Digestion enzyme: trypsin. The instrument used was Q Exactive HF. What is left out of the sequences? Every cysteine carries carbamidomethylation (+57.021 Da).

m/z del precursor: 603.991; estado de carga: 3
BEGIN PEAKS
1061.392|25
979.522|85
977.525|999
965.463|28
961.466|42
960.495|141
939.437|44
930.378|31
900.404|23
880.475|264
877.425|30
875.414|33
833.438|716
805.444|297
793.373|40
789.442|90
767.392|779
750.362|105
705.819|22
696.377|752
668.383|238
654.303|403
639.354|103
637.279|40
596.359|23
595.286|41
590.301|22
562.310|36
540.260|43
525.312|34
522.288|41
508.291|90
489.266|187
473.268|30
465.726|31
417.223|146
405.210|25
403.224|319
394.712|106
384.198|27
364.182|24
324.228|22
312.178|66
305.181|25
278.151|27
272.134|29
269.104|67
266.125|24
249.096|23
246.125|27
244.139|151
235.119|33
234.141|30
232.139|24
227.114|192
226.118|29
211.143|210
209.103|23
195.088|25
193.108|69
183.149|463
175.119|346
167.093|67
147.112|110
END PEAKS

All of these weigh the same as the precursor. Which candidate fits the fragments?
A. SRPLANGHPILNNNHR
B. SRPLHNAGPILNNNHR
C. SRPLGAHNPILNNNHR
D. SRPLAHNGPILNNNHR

Candidate A: SRPLANGHPILNNNHR. Series b and y, matched ions: 16 for A, 13 for B, 13 for C and 14 for D.

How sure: near certain
Annotated peaks: {"internal-GH-CO": 167.093, "y1": 175.119, "internal-PL-CO": 183.149, "internal-GH": 195.088, "internal-PL": 211.143, "b2-NH3": 227.114, "internal-HP": 235.119, "b2": 244.139, "y2": 312.178, "internal-PIL": 324.228, "y6++": 384.198, "b8++": 417.223, "y8++": 489.266, "b5-NH3": 508.291, "b10++": 522.288, "b5": 525.312, "y4": 540.260, "internal-PLANGH": 590.301, "y5-NH3": 637.279, "b6": 639.354, "y5": 654.303, "a7": 668.383, "b7": 696.377, "y6-NH3": 750.362, "y6": 767.392, "a8": 805.444, "b8": 833.438, "y7": 880.475, "y8-NH3": 960.495, "y8": 977.525}